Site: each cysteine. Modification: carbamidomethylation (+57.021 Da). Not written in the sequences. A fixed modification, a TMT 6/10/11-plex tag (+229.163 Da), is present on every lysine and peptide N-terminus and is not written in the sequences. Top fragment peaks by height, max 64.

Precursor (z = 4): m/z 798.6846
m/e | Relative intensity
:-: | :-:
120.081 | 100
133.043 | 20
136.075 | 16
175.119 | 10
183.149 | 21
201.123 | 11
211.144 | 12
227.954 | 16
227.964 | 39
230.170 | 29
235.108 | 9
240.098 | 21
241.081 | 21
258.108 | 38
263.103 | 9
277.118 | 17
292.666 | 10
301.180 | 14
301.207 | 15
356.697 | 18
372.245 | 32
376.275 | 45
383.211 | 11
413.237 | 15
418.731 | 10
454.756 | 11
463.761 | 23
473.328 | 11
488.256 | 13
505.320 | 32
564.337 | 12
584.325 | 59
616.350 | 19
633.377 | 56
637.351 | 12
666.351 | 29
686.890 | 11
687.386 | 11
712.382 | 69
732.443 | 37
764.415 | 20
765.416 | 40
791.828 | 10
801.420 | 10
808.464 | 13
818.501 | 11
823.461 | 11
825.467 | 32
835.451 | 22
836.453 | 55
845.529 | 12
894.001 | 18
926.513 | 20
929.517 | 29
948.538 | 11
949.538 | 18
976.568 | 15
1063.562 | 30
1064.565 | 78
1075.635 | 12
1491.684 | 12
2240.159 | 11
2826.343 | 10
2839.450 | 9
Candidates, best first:
1) AAPDQLTCSGPISESLFIVMLVQEK (99%)
Precursor error: +2.2 ppm
Explained intensity: 41%
Backbone bonds with an ion: 13 of 24
Residues the ladder does not order: P3-D4, C8-I18
Fragment ions: immonium F (120.081), immonium C(cam) (133.043), intact tag (230.170), b1 (301.207), b2 (372.245), y1 (376.275), y2 (505.320), b4 (584.325), y3-NH3 (616.350), y3 (633.377), b5 (712.382), y4 (732.443), b6 (825.467), y5 (845.529), b7 (926.513), y6 (976.568), y7 (1075.635)

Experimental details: The material is from Drosophila melanogaster. The sample: material: embryos; time: 18-24 h after egg laying; extract: anti-HA immunoprecipitation; mixed conditions: BRWD3-HA IP and Oregon-R control IP, 3 replicates each. Proteolysis was carried out with trypsin. Tandem mass spectra were obtained on Orbitrap Fusion by means of HCD fragmentation.